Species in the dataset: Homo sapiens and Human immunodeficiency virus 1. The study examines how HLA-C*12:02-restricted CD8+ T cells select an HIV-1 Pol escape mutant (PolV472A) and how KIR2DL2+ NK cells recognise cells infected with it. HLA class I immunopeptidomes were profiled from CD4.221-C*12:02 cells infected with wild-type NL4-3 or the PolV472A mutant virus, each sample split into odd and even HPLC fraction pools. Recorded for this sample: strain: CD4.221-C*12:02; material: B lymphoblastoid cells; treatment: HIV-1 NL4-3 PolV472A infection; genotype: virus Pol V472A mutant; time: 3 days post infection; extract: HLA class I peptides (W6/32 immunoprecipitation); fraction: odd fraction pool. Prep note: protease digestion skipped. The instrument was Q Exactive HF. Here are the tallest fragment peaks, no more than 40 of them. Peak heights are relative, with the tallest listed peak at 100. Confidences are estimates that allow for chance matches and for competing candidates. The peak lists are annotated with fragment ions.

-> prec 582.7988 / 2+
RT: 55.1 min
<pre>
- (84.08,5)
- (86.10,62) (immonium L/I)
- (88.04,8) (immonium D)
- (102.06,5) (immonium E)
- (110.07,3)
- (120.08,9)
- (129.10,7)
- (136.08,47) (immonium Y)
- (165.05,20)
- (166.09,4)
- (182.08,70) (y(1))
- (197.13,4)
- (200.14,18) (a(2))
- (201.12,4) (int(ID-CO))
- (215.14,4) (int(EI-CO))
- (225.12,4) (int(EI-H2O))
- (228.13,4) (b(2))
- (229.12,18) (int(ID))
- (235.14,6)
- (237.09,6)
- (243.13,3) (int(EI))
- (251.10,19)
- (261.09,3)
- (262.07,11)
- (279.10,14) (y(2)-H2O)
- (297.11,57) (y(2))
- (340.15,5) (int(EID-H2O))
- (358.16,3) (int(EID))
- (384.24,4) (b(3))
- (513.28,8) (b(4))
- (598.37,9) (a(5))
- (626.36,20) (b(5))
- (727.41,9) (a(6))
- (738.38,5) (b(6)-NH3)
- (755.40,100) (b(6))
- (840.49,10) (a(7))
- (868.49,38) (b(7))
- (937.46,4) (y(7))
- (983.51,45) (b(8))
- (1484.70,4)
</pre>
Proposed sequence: NIREIEIDY [0.99]
Calculated monoisotopic mass: 1163.5823 Da; Precursor mass error: +0.7 ppm; Backbone bonds with an ion: 7 of 8; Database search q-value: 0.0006; Source protein: Cell cycle control protein 50A (TMEM30A, Q9NV96); Observed mass: 1163.583 Da; Order not fixed by the main ion series: N1-I2